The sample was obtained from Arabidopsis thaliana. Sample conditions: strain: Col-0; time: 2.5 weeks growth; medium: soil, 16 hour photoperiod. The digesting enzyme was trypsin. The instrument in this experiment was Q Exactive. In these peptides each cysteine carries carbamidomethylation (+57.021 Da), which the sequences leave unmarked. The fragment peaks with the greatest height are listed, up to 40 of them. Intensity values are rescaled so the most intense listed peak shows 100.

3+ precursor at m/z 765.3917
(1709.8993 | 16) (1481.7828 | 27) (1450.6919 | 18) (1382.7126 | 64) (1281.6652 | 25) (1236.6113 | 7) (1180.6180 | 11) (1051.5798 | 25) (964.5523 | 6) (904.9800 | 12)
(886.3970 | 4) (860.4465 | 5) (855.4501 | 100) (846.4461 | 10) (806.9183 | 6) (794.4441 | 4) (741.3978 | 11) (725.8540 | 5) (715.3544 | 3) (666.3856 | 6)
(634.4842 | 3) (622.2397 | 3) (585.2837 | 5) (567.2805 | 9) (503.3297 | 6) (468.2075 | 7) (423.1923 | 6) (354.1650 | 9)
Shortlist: {"ELENVPMVTTESGLQYKDIK": 0.99}
Modifications: none
Molecular formula: C100H164N24O35S
Mass error: +0.9 ppm
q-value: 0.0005
Precursor neutral mass: 2293.153 Da
Order taken from the database: E1-N4, G13-L14, Y16-K20
Ion assignments:
354.1650: b3-H2O
468.2075: b4-H2O
567.2805: b5-H2O
585.2837: b5
666.3856: y5
741.3978: y13²⁺
794.4441: y6
806.9183: y14²⁺
846.4461: y15-H2O²⁺
855.4501: y15²⁺
904.9800: y16²⁺
964.5523: y8
1051.5798: y9
1180.6180: y10
1281.6652: y11
1382.7126: y12
1481.7828: y13
1709.8993: y15